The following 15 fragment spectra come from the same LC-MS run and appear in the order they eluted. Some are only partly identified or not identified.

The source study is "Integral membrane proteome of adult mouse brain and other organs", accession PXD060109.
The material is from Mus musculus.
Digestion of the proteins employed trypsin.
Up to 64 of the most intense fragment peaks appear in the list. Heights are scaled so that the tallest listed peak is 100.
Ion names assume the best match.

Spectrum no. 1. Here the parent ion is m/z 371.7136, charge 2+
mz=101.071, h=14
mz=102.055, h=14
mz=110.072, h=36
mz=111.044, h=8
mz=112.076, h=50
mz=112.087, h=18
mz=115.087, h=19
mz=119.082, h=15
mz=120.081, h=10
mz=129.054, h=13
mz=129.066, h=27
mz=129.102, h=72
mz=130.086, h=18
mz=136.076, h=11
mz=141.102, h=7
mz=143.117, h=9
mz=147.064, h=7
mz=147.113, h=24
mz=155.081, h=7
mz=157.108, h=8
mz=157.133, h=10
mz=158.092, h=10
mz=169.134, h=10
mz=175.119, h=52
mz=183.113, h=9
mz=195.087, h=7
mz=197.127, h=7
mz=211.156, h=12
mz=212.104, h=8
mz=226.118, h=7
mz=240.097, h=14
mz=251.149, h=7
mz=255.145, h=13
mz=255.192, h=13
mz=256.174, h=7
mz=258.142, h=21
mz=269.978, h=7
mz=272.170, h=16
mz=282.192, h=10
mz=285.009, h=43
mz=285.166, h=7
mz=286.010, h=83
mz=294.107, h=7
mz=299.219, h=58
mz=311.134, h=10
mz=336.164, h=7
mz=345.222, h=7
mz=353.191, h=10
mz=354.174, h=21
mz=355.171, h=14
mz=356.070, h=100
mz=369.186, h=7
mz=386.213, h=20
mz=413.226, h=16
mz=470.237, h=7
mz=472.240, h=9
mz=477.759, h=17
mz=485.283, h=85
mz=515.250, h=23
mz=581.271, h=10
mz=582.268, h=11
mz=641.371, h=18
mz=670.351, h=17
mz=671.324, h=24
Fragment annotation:
y1: 175.119
y2: 272.170
y6: 641.371
y1-H2O: 157.108
y1-NH3: 158.092
y2-NH3: 255.145
b3-H2O: 212.104
imm. Q: 101.071
imm. R-NH3: 112.087
Suggested sequence: TGALQPR
ID confidence: 0.45
Other possibilities: -
Neutral mass: 741.413 Da

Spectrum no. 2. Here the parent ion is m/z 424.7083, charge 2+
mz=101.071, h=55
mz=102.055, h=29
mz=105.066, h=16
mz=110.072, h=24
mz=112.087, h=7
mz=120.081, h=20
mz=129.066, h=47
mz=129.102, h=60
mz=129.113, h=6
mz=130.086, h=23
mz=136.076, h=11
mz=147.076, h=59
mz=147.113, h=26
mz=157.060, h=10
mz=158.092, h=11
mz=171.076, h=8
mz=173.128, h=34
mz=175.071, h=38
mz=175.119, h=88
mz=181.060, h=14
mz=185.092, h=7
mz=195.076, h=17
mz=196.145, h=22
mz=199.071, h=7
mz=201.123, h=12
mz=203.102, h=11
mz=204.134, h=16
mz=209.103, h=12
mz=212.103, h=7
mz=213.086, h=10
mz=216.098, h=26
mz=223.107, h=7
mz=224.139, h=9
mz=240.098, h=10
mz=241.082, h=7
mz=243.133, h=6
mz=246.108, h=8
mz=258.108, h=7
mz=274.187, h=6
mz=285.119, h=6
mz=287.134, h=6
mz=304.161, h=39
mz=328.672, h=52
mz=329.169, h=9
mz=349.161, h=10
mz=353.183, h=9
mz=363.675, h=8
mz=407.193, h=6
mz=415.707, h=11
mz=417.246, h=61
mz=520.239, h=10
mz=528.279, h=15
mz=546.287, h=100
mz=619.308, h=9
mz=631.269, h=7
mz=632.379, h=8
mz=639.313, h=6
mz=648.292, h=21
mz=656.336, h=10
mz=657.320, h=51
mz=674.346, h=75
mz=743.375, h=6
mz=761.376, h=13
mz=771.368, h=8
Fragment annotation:
y1: 175.119
y2: 304.161
y3: 417.246
y4: 546.287
y5: 674.346
y6: 761.376
b2: 175.071
y1-NH3: 158.092
y2-NH3: 287.134
y4-H2O: 528.279
y5-H2O: 656.336
y5-NH3: 657.320
y5-H2O++: 328.672
y6-H2O: 743.375
b2-H2O: 157.060
b3-H2O: 285.119
a2: 147.076
precursor-H2O++: 415.707
internal SQ: 216.098
internal QE-H2O: 240.098
internal EL: 243.133
internal QE: 258.108
imm. Q: 101.071
imm. E: 102.055
imm. R-NH3: 112.087
imm. R: 129.113
Suggested sequence: SSQELER
ID confidence: 0.98
Other possibilities: -
Theoretical neutral mass: 847.4036 Da
Explained intensity: 59%
Cleavages seen: 6 of 6
Neutral mass: 847.402 Da

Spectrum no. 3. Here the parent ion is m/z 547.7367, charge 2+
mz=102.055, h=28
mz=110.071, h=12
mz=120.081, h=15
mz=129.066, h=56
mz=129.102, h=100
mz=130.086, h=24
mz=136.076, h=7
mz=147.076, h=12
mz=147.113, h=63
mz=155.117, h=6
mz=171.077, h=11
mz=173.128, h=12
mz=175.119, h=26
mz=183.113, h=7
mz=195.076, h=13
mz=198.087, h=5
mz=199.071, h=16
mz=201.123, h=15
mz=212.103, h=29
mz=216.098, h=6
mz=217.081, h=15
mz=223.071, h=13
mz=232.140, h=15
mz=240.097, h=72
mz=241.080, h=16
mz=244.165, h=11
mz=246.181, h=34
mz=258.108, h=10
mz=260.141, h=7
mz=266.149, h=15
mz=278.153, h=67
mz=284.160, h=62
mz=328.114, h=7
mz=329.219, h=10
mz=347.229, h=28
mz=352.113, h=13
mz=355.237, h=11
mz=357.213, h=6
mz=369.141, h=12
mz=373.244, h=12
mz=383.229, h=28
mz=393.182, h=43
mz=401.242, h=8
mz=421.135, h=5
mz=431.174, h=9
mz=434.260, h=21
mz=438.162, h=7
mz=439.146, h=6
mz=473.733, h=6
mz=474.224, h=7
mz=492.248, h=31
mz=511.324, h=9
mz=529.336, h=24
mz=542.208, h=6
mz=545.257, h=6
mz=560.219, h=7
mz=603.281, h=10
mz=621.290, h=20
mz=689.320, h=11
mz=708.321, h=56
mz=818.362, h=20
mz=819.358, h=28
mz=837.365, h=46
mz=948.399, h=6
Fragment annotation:
y1: 147.113
y2: 278.153
y3: 393.182
y4: 492.248
y5: 621.290
y6: 708.321
y7: 837.365
b2: 258.108
y1-H2O: 129.102
y1-NH3: 130.086
y2-H2O: 260.141
y5-H2O: 603.281
y7-H2O: 819.358
y8-NH3: 948.399
b2-H2O: 240.097
b2-NH3: 241.080
b3-H2O: 369.141
a1: 102.055
internal ES-H2O: 199.071
internal ES: 217.081
internal SEVD: 431.174
Suggested sequence: EQESEVDMK
ID confidence: 0.99
Other possibilities: -
Theoretical neutral mass: 1093.4598 Da
Explained intensity: 51%
Cleavages seen: 7 of 8
Neutral mass: 1093.459 Da

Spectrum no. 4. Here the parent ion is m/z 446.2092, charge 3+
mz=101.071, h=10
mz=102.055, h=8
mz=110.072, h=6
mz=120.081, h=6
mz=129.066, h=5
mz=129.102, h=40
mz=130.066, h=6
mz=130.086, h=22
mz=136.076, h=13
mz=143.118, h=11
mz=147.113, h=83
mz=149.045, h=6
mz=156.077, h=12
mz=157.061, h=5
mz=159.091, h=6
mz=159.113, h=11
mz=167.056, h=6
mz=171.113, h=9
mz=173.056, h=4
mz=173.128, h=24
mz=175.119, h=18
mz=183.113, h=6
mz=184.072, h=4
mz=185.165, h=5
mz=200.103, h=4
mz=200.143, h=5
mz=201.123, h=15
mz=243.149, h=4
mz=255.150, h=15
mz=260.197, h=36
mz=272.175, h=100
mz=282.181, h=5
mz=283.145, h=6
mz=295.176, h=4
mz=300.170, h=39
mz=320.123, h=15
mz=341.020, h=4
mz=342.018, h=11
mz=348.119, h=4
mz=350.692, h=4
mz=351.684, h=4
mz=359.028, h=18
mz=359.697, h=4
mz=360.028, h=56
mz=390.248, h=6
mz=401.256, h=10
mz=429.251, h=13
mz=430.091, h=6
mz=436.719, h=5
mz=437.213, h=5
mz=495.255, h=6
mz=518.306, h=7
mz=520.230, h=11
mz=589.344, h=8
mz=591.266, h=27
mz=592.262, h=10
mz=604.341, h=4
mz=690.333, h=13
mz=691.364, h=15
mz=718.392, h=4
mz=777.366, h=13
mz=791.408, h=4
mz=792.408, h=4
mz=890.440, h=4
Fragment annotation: nothing assigned
Suggested sequence: no confident match
Neutral mass: 1335.606 Da

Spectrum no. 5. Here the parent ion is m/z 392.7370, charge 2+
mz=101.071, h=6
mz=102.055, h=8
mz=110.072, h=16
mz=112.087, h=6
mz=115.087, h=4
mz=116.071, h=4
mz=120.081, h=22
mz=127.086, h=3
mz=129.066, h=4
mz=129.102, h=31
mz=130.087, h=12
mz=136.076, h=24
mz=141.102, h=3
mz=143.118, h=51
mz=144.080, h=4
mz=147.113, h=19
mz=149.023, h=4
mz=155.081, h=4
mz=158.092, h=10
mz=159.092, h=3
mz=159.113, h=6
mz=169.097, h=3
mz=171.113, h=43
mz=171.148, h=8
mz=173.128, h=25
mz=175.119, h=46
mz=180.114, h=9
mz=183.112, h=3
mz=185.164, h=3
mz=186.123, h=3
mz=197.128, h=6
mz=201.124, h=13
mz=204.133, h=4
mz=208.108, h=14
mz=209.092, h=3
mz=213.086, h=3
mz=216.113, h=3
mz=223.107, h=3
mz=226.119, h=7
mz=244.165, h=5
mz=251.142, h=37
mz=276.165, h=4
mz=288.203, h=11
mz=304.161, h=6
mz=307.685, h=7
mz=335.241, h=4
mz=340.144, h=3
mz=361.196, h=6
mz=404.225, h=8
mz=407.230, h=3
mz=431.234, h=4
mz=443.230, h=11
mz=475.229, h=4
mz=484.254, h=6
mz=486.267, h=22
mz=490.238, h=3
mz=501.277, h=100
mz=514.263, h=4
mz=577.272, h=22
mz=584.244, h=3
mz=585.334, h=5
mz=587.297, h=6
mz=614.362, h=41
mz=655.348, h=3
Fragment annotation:
y1: 175.119
y2: 276.165
y3: 404.225
y4: 501.277
y4++: 251.142
y5: 614.362
y5++: 307.685
b2: 171.113
y1-NH3: 158.092
y4-NH3: 484.254
a2: 143.118
internal PQ: 226.119
imm. Q: 101.071
imm. R-NH3: 112.087
Suggested sequence: AVLPQTR
ID confidence: 0.80
Other possibilities: -
Neutral mass: 783.459 Da

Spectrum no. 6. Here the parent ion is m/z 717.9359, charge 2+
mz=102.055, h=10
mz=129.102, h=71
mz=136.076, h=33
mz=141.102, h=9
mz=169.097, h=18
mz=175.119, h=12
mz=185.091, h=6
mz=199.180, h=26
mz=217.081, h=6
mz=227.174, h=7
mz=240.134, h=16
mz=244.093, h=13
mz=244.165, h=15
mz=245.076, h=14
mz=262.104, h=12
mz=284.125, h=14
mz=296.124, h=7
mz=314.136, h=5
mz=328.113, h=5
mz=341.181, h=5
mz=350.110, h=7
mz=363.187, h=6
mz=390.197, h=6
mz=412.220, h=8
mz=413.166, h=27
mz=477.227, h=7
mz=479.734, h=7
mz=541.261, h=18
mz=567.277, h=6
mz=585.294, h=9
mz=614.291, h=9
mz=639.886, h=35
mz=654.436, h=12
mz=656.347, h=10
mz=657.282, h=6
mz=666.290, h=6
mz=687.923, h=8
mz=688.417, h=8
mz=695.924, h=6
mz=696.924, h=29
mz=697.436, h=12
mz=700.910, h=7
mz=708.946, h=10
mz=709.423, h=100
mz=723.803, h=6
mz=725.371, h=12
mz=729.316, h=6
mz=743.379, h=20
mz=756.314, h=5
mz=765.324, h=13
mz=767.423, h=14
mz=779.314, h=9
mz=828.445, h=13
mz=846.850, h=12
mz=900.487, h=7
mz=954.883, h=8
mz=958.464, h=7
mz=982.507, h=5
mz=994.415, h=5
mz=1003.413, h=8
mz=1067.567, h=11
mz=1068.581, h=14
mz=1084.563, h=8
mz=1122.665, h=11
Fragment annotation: nothing assigned
Suggested sequence: no peptide assigned
Neutral mass: 1433.857 Da
Several fragments fit a peptide of similar m/z: RAASAAGASPAATPAAPESGTIPK [z=3] - y2 244.165, b8 656.347, b9 743.379, y8 828.445, b12 982.507, y11 1067.567

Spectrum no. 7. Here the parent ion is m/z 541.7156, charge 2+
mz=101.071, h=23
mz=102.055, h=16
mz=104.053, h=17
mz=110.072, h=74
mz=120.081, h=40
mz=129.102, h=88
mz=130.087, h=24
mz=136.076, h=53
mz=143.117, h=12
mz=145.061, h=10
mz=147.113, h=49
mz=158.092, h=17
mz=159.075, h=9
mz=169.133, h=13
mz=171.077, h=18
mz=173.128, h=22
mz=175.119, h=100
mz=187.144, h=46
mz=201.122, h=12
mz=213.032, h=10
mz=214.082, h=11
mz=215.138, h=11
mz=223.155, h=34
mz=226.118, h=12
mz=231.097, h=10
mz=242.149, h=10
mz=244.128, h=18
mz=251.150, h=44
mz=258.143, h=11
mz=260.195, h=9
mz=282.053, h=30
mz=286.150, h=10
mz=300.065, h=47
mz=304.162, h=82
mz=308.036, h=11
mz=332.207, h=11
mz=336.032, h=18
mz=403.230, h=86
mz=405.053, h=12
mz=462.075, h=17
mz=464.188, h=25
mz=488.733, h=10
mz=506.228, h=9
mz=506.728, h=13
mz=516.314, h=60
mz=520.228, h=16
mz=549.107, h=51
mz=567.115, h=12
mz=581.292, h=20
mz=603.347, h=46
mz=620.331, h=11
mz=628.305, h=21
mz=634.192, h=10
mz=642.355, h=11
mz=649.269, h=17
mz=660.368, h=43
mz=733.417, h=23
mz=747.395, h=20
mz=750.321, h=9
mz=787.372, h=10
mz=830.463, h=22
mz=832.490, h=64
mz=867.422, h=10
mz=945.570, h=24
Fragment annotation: nothing assigned
Suggested sequence: no peptide assigned
Neutral mass: 1081.417 Da

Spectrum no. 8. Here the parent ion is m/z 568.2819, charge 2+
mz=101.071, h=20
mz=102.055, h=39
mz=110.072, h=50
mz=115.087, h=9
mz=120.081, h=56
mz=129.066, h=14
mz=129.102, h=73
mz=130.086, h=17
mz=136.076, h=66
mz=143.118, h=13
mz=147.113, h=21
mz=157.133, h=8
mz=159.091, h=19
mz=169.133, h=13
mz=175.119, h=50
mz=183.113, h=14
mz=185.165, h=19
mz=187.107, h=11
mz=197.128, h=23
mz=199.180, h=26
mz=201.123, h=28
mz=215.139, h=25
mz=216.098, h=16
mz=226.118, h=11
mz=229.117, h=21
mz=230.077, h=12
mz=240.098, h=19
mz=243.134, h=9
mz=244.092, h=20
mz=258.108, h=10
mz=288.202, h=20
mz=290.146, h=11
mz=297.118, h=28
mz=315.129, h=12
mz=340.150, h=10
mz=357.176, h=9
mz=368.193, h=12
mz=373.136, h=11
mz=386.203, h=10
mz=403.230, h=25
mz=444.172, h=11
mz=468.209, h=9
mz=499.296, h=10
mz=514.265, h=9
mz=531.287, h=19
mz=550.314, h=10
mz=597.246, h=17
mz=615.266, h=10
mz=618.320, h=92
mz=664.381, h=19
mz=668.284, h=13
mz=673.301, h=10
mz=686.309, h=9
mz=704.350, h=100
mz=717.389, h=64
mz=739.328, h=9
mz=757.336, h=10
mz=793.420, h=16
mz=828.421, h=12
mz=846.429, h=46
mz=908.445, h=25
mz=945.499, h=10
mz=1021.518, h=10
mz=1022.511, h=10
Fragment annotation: nothing assigned
Suggested sequence: no reliable match
Neutral mass: 1134.549 Da

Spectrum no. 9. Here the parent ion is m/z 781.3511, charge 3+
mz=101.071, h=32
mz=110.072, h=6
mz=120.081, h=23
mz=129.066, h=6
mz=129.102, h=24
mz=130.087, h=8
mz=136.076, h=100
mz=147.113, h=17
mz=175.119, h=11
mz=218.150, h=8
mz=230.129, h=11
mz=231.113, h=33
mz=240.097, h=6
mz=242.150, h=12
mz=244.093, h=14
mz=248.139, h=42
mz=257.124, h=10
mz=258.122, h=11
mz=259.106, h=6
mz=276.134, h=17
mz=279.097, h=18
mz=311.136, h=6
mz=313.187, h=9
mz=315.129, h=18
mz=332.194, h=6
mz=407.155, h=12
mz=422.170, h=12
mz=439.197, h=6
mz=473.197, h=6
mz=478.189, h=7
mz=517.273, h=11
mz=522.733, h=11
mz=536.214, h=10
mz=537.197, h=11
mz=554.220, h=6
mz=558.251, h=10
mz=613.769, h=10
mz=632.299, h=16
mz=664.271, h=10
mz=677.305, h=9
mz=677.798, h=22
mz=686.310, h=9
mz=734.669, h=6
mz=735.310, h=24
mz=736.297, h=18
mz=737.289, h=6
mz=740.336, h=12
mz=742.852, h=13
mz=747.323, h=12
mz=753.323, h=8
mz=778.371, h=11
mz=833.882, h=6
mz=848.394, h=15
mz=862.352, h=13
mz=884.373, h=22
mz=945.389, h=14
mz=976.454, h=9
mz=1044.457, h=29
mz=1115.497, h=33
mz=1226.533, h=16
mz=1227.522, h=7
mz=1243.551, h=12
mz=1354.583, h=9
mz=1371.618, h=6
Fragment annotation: nothing assigned
Suggested sequence: no reliable match
Neutral mass: 2341.031 Da

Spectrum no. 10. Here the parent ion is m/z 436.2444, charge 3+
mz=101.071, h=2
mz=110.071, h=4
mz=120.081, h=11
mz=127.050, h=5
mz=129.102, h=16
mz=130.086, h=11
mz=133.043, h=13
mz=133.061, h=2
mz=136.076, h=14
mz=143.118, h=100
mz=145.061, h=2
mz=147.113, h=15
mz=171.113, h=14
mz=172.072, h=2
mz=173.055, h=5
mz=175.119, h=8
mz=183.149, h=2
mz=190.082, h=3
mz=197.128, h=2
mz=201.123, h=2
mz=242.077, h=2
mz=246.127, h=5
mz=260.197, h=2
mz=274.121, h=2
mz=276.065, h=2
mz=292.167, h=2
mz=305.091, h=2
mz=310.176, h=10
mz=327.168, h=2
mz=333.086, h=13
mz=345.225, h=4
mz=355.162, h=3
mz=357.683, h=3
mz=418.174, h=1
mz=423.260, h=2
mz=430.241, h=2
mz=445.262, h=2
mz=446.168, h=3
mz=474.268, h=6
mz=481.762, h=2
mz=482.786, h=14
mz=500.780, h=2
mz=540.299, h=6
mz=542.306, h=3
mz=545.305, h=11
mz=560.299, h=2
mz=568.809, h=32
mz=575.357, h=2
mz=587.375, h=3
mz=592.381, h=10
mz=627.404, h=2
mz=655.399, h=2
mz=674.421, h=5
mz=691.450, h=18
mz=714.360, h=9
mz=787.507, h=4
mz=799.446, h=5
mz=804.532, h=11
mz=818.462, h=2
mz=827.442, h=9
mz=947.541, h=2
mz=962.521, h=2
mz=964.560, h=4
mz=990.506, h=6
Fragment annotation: nothing assigned
Suggested sequence: unknown
Neutral mass: 1305.711 Da

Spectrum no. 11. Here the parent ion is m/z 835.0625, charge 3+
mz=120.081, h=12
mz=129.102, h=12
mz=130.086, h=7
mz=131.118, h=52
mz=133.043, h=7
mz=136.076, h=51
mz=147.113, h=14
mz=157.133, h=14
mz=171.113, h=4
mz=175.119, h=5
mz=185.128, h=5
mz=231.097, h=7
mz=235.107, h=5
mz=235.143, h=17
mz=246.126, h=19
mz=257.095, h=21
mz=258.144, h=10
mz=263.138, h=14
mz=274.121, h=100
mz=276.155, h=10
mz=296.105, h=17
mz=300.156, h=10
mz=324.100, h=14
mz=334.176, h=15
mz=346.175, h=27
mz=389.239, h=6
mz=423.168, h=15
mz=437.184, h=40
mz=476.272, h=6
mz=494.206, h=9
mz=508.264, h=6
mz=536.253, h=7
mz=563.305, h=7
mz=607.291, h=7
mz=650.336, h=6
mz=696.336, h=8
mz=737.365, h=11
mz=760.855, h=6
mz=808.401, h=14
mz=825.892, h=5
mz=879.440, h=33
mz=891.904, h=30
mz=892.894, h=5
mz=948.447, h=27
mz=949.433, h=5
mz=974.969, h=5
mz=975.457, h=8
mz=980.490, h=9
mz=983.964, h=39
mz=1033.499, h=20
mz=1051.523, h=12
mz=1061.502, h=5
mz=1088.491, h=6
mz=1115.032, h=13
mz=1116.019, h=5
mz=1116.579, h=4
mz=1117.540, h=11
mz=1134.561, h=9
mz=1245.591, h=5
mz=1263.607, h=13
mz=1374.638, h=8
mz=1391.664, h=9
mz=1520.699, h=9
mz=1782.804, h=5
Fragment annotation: nothing assigned
Suggested sequence: no reliable match
Neutral mass: 2502.166 Da

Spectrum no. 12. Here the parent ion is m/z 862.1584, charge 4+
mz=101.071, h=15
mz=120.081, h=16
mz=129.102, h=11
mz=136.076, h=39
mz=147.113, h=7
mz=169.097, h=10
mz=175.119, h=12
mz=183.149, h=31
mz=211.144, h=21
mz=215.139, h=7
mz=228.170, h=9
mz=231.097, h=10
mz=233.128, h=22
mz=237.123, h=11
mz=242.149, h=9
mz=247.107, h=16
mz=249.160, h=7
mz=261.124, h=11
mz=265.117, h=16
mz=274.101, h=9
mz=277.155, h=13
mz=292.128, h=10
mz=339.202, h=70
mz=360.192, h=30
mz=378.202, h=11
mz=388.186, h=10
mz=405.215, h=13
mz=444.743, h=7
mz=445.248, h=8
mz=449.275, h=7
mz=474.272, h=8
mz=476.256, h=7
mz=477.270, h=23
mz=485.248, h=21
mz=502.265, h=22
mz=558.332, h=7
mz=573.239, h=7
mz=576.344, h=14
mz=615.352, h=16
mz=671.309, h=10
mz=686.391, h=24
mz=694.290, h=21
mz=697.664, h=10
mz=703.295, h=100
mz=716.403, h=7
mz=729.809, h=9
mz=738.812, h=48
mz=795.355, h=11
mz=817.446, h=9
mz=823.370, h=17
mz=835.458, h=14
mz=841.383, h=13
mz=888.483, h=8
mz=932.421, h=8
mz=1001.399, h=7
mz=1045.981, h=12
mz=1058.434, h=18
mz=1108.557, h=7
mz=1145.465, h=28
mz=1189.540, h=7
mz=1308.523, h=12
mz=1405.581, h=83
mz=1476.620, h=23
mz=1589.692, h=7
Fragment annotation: nothing assigned
Suggested sequence: no reliable match
Neutral mass: 3444.604 Da

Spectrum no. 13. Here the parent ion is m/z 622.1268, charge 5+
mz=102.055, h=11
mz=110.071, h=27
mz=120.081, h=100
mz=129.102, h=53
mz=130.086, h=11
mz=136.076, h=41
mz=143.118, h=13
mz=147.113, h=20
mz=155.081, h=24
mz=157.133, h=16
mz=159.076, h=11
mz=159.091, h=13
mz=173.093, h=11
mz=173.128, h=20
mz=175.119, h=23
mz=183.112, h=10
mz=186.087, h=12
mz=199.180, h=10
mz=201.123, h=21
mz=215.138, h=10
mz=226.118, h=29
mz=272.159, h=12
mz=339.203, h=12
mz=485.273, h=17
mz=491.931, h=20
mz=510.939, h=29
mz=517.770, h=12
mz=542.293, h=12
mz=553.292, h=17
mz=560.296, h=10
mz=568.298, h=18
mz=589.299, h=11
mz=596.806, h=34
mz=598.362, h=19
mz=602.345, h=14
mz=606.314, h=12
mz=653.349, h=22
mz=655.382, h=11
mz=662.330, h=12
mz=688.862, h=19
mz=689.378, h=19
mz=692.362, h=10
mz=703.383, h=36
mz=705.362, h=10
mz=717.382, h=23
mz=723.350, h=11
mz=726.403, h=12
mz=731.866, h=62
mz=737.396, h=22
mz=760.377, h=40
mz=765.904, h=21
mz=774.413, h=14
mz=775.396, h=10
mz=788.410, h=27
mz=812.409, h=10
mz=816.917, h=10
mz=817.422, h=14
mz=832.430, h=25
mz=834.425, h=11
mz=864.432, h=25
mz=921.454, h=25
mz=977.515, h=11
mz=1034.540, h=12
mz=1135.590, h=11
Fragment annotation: nothing assigned
Suggested sequence: none found
Neutral mass: 3105.598 Da

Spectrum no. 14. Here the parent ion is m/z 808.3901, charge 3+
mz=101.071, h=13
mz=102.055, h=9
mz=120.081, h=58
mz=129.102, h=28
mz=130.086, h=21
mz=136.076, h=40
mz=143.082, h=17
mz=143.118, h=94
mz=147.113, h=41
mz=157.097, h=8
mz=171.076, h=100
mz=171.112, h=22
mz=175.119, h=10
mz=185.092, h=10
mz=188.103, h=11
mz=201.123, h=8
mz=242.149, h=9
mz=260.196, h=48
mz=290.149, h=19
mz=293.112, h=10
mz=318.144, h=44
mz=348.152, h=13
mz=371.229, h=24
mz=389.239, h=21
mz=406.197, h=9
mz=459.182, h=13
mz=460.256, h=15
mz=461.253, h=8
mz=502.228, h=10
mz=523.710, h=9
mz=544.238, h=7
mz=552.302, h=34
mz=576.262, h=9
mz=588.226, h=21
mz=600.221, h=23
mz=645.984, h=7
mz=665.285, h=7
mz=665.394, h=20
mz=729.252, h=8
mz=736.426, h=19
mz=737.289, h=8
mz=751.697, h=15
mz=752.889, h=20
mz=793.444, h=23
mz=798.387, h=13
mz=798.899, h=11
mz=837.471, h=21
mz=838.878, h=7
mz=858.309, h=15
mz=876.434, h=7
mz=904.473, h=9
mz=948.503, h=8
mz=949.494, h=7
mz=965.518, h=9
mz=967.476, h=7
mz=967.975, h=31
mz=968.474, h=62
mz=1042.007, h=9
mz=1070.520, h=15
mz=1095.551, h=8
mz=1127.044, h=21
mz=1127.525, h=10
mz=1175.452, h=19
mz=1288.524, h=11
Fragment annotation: nothing assigned
Suggested sequence: not identified
Neutral mass: 2422.148 Da

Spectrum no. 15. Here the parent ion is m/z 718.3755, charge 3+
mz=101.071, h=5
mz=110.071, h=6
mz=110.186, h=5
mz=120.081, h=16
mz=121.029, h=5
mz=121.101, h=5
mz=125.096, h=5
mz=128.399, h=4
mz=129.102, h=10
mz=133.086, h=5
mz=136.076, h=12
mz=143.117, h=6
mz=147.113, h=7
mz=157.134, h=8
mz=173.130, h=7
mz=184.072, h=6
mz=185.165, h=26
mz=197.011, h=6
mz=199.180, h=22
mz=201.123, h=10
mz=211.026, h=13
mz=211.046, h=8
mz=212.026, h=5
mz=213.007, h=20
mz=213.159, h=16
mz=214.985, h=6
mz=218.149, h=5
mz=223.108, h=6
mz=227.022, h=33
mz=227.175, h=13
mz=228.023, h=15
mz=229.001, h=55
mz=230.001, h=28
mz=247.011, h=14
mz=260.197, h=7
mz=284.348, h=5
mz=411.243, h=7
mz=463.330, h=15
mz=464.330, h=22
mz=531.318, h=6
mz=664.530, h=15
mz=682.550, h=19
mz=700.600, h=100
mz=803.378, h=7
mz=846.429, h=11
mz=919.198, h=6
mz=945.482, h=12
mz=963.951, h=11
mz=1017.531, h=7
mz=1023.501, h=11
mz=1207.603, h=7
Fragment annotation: nothing assigned
Suggested sequence: unassigned
Neutral mass: 2152.105 Da